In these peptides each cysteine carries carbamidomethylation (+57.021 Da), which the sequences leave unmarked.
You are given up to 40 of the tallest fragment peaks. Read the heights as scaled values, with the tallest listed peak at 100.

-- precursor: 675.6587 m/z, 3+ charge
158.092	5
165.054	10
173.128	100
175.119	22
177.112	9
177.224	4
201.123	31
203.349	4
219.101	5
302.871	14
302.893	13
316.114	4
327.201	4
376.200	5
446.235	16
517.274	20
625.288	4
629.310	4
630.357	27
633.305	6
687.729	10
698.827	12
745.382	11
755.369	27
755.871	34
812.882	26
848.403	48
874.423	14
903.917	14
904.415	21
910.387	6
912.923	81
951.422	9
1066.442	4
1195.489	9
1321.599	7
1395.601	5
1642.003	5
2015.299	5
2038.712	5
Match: no reliable match
Precursor neutral mass: 2023.954 Da

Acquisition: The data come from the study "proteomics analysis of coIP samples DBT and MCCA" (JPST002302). The specimen is from Mus musculus. Heart lysates in RIPA buffer immunoprecipitated with anti-DBT, anti-MCCA or IgG on protein G beads; tryptic peptides analysed label-free by nanoLC C18 on Q Exactive HF, positive ESI, data-dependent acquisition. Experimental condition: treatment: IgG control pull-down. Digestion protease: trypsin. These are HCD spectra.